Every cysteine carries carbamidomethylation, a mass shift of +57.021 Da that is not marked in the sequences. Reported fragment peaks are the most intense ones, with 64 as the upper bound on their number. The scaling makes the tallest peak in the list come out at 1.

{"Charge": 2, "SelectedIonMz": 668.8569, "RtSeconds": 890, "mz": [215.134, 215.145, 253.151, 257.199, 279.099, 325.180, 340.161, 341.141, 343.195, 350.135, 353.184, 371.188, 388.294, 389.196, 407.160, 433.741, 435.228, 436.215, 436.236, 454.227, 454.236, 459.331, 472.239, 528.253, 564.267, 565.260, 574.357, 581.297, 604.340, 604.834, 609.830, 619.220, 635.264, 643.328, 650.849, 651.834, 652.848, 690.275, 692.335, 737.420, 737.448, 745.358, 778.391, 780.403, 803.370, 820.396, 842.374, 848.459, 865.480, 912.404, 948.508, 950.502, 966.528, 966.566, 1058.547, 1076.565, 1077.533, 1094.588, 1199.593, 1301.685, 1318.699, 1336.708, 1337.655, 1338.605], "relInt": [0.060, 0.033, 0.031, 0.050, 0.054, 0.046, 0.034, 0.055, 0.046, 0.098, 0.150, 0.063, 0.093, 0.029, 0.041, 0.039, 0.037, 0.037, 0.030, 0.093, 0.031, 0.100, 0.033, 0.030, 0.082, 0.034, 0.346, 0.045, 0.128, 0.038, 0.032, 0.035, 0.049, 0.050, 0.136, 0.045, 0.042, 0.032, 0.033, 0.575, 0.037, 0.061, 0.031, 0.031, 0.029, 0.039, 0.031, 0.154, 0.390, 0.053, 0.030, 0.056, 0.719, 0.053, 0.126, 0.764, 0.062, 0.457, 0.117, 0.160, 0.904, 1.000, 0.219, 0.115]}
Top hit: ELQTQYDALKK, 99%
Modified residues: none | Formula: C59H97N15O20 | Monoisotopic mass: 1335.7034 Da | Precursor error: -3.1 ppm | From protein: Unconventional myosin-XVIIIa (Myo18a, Q9JMH9) | Position in protein: 1324-1334 | Residues whose order the peaks leave open: L9-K11
Fragment ions: 257.199 (y2-18) | 279.099 (internal-YD) | 343.195 (a3) | 350.135 (internal-YDA) | 353.184 (b3-18) | 388.294 (y3) | 407.160 (internal-QYD) | 454.227 (b4-18) | 459.331 (y4) | 472.239 (b4) | 574.357 (y5) | 604.340 (y10^2) | 737.420 (y6) | 745.358 (b6-18) | 848.459 (y7-17) | 865.480 (y7) | 966.528 (y8) | 1094.588 (y9) | 1336.708 (parent)

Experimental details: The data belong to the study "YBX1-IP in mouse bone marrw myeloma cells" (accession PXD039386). Organism of origin: Mus musculus. Cell lysis, YBX1 immunoprecipitation, SDS-PAGE, in-gel reduction (DTT), alkylation (iodoacetamide) and trypsin digestion, peptide extraction with acetonitrile/formic acid; LC-MS/MS on Q Exactive HF. The sample: material: bone marrow myeloma cells; treatment: immunoprecipitation with anti-YBX1 antibody; extract: YBX1 immunoprecipitate, in-gel trypsin digest. Digest: trypsin. The instrument in this experiment was Q Exactive HF; ions were fragmented by CID.